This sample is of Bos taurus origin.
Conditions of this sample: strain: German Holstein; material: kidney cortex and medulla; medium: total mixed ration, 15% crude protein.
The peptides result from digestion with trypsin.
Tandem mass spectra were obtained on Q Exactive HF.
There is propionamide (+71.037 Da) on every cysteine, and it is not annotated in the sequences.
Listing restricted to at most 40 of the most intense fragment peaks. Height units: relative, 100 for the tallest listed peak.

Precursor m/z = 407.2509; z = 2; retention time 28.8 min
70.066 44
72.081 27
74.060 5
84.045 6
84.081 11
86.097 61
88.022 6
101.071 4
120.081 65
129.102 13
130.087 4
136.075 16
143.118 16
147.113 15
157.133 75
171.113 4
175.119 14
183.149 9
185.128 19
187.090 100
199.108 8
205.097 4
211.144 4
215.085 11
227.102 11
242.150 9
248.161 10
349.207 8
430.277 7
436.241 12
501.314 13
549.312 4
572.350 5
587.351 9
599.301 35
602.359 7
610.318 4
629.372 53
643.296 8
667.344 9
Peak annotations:
y1: 175.12
y4: 430.28
y5: 501.31
y6: 572.35
y7: 629.37
b2: 185.13
b3: 242.15
a2: 157.13
immonium L/I: 86.10
Call: AIGAALAAR (confidence 99%)
PTMs: none
Monoisotopic mass: 812.4868 Da
Explained intensity: 35%
Protein: Delta-1-pyrroline-5-carboxylate dehydrogenase, mitochondrial (ALDH4A1, A7YWE4)
Position in protein: 105-113
Taxon: Bos taurus
Order taken from the database: A1-I2, L6-A8